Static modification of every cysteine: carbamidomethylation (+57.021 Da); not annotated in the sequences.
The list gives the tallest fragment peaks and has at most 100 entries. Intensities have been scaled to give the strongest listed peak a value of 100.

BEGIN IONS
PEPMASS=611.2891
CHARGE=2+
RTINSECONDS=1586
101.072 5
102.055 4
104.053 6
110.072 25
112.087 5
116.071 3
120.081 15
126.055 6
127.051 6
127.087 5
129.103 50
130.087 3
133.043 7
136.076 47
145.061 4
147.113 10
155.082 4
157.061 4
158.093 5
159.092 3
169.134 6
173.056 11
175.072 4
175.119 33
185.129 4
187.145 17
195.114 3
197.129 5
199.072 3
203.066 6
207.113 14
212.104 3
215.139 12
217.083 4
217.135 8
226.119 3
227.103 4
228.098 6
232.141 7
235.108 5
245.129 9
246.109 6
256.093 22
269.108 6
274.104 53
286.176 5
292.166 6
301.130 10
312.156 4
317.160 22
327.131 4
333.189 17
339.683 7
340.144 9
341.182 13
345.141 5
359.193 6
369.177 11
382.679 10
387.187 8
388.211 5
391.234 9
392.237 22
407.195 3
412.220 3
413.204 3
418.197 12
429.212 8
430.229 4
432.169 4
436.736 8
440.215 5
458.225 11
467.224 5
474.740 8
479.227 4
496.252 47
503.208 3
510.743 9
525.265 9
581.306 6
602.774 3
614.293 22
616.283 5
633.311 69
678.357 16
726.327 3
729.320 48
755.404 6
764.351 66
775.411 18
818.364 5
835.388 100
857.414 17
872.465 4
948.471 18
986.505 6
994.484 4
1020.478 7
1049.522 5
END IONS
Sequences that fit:
1. GDTLAMHYTGR (99%)
Molecular formula: C51H80N16O17S | Theoretical neutral mass: 1220.5608 Da | Precursor error: +2.3 ppm | Explained intensity: 62% | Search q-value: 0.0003 | Precursor neutral mass: 1220.564 Da | Cleavage: one end was not made by the enzyme | Order taken from the database: G1-D2
Ion assignments: 175.119: y(1), 232.141: y(2), 333.189: y(3), 496.252: y(4), 633.311: y(5), 317.160: y(5)²⁺, 764.351: y(6), 382.679: y(6)²⁺, 835.388: y(7), 418.197: y(7)²⁺, 948.471: y(8), 474.740: y(8)²⁺, 1049.522: y(9), 525.265: y(9)²⁺, 173.056: b(2), 274.104: b(3), 387.187: b(4), 458.225: b(5), 726.327: b(7), 158.093: y(1)-NH3, 479.227: y(4)-NH3, 616.283: y(5)-NH3, 818.364: y(7)-NH3, 256.093: b(3)-H2O, 369.177: b(4)-H2O, 440.215: b(5)-H2O, 145.061: a(2), 246.109: a(3), 359.193: a(4), 430.229: a(5), 602.774: parent-NH3²⁺, 185.129: LA internal, 187.145: TL-CO internal, 197.129: TL-H2O internal, 199.072: DT-H2O internal, 215.139: TL internal, 217.083: DT internal, 269.108: MH internal, 286.176: TLA internal, 301.130: HY internal, 340.144: AMH internal, 432.169: MHY internal, 503.208: AMHY internal, 104.053: immonium M, 110.072: immonium H, 112.087: immonium R-NH3, 136.076: immonium Y

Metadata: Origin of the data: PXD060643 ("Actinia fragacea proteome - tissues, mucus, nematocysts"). Sample origin: Actinia fragacea. Conditions of this sample: extract: SDT buffer protein extract, trypsin digest. Enzyme used for proteolysis: trypsin. Mass spectrometer Q Exactive HF, fragmentation HCD.